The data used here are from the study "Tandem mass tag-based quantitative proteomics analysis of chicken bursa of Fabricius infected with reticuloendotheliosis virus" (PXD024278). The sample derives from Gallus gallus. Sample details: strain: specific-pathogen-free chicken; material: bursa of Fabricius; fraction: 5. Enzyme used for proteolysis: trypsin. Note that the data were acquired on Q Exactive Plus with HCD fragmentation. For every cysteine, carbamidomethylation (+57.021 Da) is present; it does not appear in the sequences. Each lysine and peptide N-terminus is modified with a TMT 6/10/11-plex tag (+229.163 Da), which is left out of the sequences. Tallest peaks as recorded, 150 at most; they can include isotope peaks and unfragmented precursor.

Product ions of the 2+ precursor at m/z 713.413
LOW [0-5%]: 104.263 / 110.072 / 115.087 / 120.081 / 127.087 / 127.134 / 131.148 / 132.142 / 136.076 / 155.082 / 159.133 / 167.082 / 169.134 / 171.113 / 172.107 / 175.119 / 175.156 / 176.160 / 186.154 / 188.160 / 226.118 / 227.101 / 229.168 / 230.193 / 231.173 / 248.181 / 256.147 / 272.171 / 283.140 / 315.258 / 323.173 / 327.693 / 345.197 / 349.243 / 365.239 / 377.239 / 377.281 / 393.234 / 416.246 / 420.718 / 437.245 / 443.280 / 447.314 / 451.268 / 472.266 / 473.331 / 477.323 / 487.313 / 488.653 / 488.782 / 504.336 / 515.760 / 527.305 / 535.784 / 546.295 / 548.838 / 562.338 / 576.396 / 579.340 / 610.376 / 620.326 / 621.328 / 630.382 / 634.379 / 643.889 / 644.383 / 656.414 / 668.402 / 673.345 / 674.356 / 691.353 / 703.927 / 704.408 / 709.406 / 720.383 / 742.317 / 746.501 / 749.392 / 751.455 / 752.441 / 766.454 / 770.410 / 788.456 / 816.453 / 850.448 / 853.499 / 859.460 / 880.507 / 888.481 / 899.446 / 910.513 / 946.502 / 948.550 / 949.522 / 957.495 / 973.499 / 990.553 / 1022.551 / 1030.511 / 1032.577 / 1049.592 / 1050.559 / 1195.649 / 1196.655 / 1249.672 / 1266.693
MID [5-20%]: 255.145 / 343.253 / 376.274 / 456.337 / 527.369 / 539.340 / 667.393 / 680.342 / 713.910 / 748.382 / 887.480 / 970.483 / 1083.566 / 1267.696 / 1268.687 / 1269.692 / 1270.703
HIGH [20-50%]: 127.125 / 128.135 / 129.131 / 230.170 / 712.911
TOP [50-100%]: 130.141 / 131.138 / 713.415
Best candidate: LLAECAYK (confidence 0.99)
Elemental formula: C59[13C]8H110N12[15N]2O17S
Calculated mass: 1424.8103 Da
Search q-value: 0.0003
From protein: Immunoglobulin superfamily containing leucine rich repeat (ISLR, A0A8V0ZHD6)
Protein positions: 49-56
Protein's organism: Gallus gallus
Measured neutral mass: 1424.811 Da
Marked peaks: [(127.125, "reporter ion"), (127.134, "reporter ion"), (128.135, "reporter ion"), (129.131, "reporter ion"), (130.141, "reporter ion"), (131.138, "reporter ion"), (131.148, "reporter ion"), (132.142, "reporter ion 13C"), (136.076, "Imm-Y"), (230.170, "whole tag"), (231.173, "whole tag 13C"), (315.258, "a1"), (343.253, "b1"), (376.274, "y1"), (377.281, "y1 13C"), (456.337, "b2"), (527.369, "b3"), (539.340, "y2"), (610.376, "y3"), (656.414, "b4"), (704.408, "precursor-H2O++"), (770.410, "y4"), (788.456, "a5"), (816.453, "b5"), (887.480, "b6"), (888.481, "b6 13C"), (899.446, "y5"), (970.483, "y6"), (1022.551, "a7"), (1050.559, "b7"), (1083.566, "y7")]
Looks chimeric with: FQDAGPQGPVGSVYQK, 3+, precursor 712.72. Ions: y2 504.336, b3 620.326, y3 667.393, b5 748.382, y5 853.499, y6 910.513, b8 1030.511